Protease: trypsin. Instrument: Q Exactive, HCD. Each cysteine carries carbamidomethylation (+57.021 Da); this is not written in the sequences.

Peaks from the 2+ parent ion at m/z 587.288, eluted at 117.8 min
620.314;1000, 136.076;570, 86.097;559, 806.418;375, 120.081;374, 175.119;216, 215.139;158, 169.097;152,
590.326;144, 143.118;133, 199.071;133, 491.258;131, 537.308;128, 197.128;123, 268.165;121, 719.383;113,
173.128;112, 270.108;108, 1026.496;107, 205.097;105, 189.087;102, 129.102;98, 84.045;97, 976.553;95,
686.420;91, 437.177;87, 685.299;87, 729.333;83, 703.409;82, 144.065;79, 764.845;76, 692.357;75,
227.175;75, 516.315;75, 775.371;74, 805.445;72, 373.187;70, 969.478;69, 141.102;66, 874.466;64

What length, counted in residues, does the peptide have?
Residues: 10.

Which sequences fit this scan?
FGYSVPNAYR, probability 99%

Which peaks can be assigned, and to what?
F immonium at 120.081, Y immonium at 136.076, y(1) at 175.119, int. VP at 197.128, b(2) at 205.097, b(4)-H2O at 437.177, y(5) at 620.314, y(6) at 719.383, y(7) at 806.418, y(8) at 969.478, y(9) at 1026.496

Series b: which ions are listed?
b2.

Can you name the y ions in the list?
y1, y5, y6, y7, y8 and y9.

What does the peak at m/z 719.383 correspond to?
m/z 719.383 corresponds to y(6), i.e. the last 6 residues (VPNAYR), charge 1+.

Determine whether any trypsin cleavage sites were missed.
Zero.